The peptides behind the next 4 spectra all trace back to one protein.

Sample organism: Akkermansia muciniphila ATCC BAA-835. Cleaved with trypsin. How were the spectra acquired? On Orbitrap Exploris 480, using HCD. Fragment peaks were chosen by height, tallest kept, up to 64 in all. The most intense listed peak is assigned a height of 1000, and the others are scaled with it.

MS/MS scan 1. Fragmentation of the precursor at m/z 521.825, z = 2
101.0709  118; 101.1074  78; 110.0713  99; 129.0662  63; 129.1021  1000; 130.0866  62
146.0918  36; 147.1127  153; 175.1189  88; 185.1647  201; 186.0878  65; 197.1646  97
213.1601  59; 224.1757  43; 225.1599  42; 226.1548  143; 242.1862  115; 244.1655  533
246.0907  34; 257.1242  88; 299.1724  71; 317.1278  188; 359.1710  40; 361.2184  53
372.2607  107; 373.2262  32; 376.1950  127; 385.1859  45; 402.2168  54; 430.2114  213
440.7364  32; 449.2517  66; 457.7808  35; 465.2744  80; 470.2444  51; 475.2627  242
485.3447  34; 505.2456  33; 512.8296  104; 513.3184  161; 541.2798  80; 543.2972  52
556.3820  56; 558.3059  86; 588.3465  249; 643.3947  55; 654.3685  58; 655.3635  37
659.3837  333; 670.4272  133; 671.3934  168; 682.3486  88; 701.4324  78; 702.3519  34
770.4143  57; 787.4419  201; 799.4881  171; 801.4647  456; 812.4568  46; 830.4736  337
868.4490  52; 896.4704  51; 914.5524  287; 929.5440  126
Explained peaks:
147.1127	y1 +K
244.1655	y2 +P
372.2607	y3 +K
485.3447	y4 +L
556.3820	y5 +A
670.4272	y6 +N
801.4647	y7 +M
914.5524	y8 +L
457.7808	y8^2
242.1862	b2 +KL
373.2262	b3 +M
558.3059	b5 +NA
671.3934	b6 +L
799.4881	b7 +K
129.1021	y1-H2O
130.0866	y1-NH3
226.1548	y2-H2O
224.1757	b2-H2O
225.1599	b2-NH3
470.2444	b4-NH3
541.2798	b5-NH3
654.3685	b6-NH3
101.1074	a1
643.3947	a6
299.1724	int(NAL)
317.1278	int(MNA)
430.2114	int(LMNA)
Matches:
1. KLMNALKPK (99%)

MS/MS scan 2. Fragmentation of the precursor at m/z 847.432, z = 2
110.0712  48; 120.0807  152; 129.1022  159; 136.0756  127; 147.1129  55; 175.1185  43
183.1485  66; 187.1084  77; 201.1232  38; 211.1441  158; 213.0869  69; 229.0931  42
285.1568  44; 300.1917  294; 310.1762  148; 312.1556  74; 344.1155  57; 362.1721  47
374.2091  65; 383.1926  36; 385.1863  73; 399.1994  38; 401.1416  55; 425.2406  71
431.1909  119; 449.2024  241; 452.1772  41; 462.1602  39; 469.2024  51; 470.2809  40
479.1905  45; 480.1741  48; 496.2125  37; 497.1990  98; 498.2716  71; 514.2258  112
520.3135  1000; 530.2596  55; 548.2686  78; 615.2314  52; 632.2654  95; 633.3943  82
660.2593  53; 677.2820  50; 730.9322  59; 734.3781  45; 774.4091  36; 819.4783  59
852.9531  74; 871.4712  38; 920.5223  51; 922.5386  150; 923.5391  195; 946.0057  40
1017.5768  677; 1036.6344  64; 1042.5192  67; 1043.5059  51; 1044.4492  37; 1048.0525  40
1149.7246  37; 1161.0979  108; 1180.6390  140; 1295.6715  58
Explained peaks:
147.1129	y1 +K
310.1762	y2 +Y
520.3135	y4 +PL
633.3943	y5 +I
819.4783	y6 +W
920.5223	y7 +T
1017.5768	y8 +P
1180.6390	y9 +Y
1295.6715	y10 +D
285.1568	b3 +LGN
399.1994	b4 +N
514.2258	b5 +D
677.2820	b6 +Y
129.1022	y1-H2O
496.2125	b5-H2O
497.1990	b5-NH3
660.2593	b6-NH3
1044.4492	b9-NH3
183.1485	int(IP-CO)
211.1441	int(IP)
229.0931	int(NN)
362.1721	int(YPT)
374.2091	int(PLY)
385.1863	int(PTW)
401.1416	int(GNND)
498.2716	int(PTWI)
136.0756	immonium Y
Matches:
1. LGNNDYPTWIPLYK (99%)

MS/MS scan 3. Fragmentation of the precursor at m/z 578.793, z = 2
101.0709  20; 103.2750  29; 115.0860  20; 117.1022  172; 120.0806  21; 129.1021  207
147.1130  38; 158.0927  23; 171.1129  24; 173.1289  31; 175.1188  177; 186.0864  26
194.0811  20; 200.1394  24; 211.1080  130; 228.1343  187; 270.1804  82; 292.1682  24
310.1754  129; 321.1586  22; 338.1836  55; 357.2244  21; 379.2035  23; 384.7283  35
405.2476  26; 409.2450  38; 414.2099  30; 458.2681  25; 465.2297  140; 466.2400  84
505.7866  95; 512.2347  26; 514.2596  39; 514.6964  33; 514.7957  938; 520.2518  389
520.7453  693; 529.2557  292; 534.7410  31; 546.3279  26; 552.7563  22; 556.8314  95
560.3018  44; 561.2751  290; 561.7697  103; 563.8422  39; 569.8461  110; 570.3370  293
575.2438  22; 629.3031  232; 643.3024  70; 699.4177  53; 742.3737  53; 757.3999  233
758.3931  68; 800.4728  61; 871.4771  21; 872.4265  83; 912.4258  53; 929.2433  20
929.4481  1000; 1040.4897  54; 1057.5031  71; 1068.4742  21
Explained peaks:
175.1188	y1 +R
338.1836	y2 +Y
466.2400	y3 +Q
629.3031	y4 +Y
757.3999	y5 +K
379.2035	y5^2
872.4265	y6 +D
929.4481	y7 +G
465.2297	y7^2
1057.5031	y8 +Q
529.2557	y8^2
228.1343	b2 +VQ
158.0927	y1-NH3
321.1586	y2-NH3
912.4258	y7-NH3
1040.4897	y8-NH3
520.2518	y8-H2O^2
520.7453	y8-NH3^2
211.1080	b2-NH3
200.1394	a2
186.0864	int(QG)
292.1682	int(KY)
101.0709	immonium Q
Matches:
1. VQGDKYQYR (99%)

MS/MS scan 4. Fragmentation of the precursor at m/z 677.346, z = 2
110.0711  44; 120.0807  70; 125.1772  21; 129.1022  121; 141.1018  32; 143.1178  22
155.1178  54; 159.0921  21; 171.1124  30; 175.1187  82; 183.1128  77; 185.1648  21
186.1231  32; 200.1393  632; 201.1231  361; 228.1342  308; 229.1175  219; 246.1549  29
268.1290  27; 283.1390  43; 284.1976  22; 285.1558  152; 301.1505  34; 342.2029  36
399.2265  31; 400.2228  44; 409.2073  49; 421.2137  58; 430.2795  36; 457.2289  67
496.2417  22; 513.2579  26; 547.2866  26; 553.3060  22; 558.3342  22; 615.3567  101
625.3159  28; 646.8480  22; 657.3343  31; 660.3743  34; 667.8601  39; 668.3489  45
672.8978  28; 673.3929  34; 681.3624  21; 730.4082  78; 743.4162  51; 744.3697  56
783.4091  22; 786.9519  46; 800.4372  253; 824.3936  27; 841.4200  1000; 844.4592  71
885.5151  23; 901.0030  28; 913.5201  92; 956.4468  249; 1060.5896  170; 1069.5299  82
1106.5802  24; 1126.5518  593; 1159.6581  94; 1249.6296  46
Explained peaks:
175.1187	y1 +R
657.3343	y5
744.3697	y6 +S
841.4200	y7 +P
421.2137	y7^2
956.4468	y8 +D
1069.5299	y9 +L
1126.5518	y10 +G
228.1342	b2 +NI
285.1558	b3 +G
824.3936	y7-NH3
268.1290	b3-NH3
496.2417	b5-NH3
200.1393	a2
143.1178	int(IG-CO)
171.1124	int(IG)
201.1231	int(LD-CO)
229.1175	int(LD)
284.1976	int(IGL)
399.2265	int(IGLD)
120.0807	immonium F
Matches:
1. NIGLDPSSFTFR (99%)

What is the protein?
Uncharacterized protein (Amuc_1988, B2UNT3).

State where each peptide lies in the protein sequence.
KLMNALKPK (164-172), VQGDKYQYR (173-181), LGNNDYPTWIPLYK (182-195), NIGLDPSSFTFR (196-207).

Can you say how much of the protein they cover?
Of 480 residues, they cover 44 (9%).